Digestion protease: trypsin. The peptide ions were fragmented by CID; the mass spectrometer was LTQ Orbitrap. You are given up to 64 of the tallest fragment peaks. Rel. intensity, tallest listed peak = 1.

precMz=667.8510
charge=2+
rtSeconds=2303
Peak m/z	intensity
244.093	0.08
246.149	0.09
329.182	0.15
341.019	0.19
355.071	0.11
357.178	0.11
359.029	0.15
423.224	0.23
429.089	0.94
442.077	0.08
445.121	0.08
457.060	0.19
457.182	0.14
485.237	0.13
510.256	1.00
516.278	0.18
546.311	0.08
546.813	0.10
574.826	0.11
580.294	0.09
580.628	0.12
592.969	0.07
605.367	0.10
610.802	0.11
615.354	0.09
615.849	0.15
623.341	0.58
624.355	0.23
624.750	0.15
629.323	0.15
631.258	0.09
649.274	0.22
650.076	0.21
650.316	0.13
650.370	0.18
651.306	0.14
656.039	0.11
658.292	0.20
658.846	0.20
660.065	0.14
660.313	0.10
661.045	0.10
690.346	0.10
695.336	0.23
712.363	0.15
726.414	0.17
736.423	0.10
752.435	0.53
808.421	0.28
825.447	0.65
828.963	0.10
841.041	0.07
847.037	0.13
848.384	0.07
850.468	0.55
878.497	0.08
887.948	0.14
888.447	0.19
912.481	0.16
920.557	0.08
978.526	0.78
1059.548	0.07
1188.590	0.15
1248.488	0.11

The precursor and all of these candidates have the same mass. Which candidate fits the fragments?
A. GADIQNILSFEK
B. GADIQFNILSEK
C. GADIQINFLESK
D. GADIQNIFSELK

Option A.

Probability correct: 99%
Fragment matches: {"423.224": "y3", "510.256": "y4", "623.341": "y5", "736.423": "y6", "850.468": "y7", "978.526": "y8", "546.311": "y9++", "244.093": "b3", "357.178": "b4", "485.237": "b5", "712.363": "b7", "825.447": "b8", "912.481": "b9", "1059.548": "b10", "1188.590": "b11", "695.336": "b7-NH3", "808.421": "b8-NH3", "329.182": "a4", "658.846": "p-H2O++", "546.813": "y9++ M+1"}